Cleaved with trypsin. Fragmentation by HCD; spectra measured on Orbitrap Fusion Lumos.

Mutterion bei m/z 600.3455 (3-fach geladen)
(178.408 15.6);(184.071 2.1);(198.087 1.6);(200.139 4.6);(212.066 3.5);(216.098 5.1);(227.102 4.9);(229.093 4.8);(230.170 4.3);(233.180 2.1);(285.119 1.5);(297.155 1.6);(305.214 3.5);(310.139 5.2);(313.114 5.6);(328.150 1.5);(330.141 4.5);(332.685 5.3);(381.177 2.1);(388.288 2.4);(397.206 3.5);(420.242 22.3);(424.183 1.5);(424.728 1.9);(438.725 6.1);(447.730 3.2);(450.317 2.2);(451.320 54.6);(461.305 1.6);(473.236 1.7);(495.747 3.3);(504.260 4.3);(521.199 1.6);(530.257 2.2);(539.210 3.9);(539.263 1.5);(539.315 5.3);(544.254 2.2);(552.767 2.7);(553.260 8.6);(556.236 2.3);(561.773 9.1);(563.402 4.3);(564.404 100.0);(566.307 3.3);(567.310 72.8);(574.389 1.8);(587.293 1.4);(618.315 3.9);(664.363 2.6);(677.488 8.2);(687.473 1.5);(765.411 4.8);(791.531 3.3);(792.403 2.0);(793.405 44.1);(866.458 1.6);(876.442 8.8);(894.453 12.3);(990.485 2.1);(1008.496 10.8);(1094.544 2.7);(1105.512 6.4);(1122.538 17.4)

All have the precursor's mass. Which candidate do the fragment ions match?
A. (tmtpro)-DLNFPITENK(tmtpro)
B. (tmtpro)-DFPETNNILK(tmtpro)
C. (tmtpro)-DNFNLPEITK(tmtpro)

Candidate B. A count of matched b and y ions gives 2 for A, 11 for B and 2 for C.

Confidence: firm
Fragment annotation: internal TN-H2O 198.087, internal TN 216.098, internal PE 227.102, internal NN 229.093, tag ion 305.214, internal PET-H2O 310.139, internal PET 328.150, internal TNN 330.141, b1 420.242, y1 451.320, a2 539.315, internal PETNN 556.236, y2 564.404, b2 567.310, b3 664.363, y3 677.488, a4 765.411, y4 791.531, b4 793.405, a5 866.458, b5-H2O 876.442, b5 894.453, b6-H2O 990.485, b6 1008.496, a7 1094.544, b7-NH3 1105.512, b7 1122.538